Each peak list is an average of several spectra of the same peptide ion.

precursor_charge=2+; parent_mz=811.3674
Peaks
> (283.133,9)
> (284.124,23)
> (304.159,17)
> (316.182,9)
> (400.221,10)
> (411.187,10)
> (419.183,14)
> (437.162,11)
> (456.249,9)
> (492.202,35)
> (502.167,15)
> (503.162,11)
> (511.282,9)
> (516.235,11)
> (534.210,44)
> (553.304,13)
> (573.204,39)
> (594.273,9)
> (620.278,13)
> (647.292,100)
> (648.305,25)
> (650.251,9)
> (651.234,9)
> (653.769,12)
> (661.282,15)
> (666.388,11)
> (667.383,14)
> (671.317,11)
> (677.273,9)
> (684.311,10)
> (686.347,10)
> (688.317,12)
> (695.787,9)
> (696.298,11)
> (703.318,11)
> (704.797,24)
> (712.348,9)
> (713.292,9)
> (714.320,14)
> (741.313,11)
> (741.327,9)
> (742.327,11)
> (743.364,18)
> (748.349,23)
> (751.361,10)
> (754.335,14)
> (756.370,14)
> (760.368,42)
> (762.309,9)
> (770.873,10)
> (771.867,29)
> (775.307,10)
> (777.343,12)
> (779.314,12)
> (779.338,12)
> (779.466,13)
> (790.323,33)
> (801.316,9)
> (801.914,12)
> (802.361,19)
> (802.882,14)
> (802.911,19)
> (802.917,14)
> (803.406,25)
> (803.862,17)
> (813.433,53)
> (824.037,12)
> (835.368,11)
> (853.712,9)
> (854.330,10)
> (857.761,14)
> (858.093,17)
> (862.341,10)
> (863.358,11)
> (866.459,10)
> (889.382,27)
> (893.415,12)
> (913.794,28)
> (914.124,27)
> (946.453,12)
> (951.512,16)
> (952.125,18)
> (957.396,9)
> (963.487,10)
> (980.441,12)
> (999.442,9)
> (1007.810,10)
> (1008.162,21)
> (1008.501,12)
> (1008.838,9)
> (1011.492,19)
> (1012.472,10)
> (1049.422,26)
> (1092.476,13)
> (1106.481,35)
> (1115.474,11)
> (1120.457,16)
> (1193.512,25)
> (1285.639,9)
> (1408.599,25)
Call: NVSQSC[+57.0215]WIIDDER (prob. 99%)
Mods: carbamidomethylation on C6
Bonds covered: 11 of 12
Order taken from the database: E12-R13
Assigned peaks:
mz,ion
304.159,y(2)
419.183,y(3)
534.210,y(4)
647.292,y(5)
760.368,y(6)
946.453,y(7)
1106.481,y(8)
1193.512,y(9)
661.282,y(10)²⁺
1408.599,y(11)
704.797,y(11)²⁺
754.335,y(12)²⁺
516.235,b(5)
862.341,b(7)
283.133,b(3)-H2O
284.124,b(3)-NH3
802.361,prec-H2O²⁺
648.305,y(5) 13C

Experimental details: The origin of the sample is Zea mays. The method of fragmentation was CID.